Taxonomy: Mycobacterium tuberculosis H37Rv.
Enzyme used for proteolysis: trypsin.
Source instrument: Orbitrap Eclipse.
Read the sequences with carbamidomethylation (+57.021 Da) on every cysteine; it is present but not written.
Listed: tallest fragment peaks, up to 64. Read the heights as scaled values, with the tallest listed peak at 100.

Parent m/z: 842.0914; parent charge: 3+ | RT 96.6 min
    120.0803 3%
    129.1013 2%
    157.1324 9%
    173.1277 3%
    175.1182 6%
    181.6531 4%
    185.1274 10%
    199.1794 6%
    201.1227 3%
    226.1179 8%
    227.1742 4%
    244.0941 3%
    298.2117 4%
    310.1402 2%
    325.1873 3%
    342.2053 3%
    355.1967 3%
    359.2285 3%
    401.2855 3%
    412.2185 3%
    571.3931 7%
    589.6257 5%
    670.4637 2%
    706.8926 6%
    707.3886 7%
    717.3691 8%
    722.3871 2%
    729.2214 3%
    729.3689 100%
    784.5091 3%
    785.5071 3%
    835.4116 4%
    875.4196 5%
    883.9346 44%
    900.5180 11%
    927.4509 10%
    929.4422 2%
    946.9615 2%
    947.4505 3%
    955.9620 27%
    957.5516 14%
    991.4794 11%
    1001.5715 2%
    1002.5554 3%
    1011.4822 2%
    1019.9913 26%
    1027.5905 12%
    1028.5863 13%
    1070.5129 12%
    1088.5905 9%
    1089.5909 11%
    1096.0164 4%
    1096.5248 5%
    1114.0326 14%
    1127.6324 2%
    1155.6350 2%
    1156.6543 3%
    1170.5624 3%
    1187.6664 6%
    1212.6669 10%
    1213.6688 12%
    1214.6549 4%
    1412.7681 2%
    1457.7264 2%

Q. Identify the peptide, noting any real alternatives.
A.
1) ALLSTGAGSPPDPQFRPDELNWR | 99%

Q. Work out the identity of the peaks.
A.
m/z 120.0803: immonium F
m/z 157.1324: a2
m/z 173.1277: internal-LS-CO
m/z 175.1182: y1
m/z 185.1274: b2
m/z 201.1227: internal-LS
m/z 226.1179: internal-PQ
m/z 298.2117: b3
m/z 310.1402: internal-PPD
m/z 717.3691: y5
m/z 729.3689: y11²⁺
m/z 835.4116: y13²⁺
m/z 875.4196: y14-NH3²⁺
m/z 883.9346: y14²⁺
m/z 927.4509: y15²⁺
m/z 929.4422: y7
m/z 946.9615: y16-H2O²⁺
m/z 947.4505: y16-NH3²⁺
m/z 955.9620: y16²⁺
m/z 991.4794: y17²⁺
m/z 1011.4822: y18-NH3²⁺
m/z 1019.9913: y18²⁺
m/z 1070.5129: y19²⁺
m/z 1114.0326: y20²⁺
m/z 1170.5624: y21²⁺
m/z 1457.7264: y11
Likely also present: LLDQGQAGDNVGLLLR [z=2] - b2 227.1742, b3 342.2053, y3 401.2855, y5 571.3931, y6 670.4637, y7 784.5091, y10 1027.5905, y12 1212.6669